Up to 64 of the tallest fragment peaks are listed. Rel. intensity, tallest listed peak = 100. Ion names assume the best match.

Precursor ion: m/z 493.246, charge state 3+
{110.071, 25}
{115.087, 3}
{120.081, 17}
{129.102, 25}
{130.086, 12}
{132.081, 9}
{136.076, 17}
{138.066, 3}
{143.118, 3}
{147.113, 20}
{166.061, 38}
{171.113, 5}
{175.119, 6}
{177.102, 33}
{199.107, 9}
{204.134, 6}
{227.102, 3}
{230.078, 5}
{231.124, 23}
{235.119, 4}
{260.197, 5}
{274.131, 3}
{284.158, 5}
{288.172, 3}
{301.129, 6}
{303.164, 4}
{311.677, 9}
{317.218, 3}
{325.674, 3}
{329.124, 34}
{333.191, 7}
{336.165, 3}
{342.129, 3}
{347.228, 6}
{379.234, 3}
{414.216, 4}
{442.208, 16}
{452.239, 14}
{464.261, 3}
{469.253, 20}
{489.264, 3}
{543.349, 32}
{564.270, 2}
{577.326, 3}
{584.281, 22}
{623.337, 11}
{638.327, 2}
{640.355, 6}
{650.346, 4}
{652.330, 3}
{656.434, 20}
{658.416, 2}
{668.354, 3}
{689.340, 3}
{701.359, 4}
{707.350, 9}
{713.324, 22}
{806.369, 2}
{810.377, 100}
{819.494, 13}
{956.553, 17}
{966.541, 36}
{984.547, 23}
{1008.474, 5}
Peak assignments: 110.07 is immonium H | 120.08 is immonium F | 175.12 is y1 | 284.16 is b4^2 | 325.67 is b5-H2O^2 | 333.19 is b2 | 336.17 is int. HPT | 342.13 is int. PED | 452.24 is b3-H2O | 469.25 is y3 | 564.27 is y9-H2O^2 | 584.28 is y4 | 640.36 is a5 | 650.35 is b5-H2O | 668.35 is b5 | 713.32 is y5 | 810.38 is y6 | 1008.47 is y8
Peptide call: FK[+57.0215]HPTPEDFFR
Reliability: very low, 30%
Alternatives: [+57.0215]-FKHPTPEDFFR [very low, 25%]; FKH[+57.0215]PTPEDFFR [very low, 10%]; another sequence or form [very low, 35%]
Positional isomers that this scan does not fully resolve.

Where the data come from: Sampled organism(s): Flavobacterium johnsoniae. The sample: strain: CJ1827 (streptomycin-resistant derivative of ATCC 17061); material: cell lysate; medium: Casitone Yeast Extract (CYE); extract: anti-GFP co-immunoprecipitation after DSSO cross-linking. The protease used was trypsin. The measurements were made on Q Exactive Plus. The peak lists were processed by MaxQuant, which moves fragments of known charge to their 1+ m/z.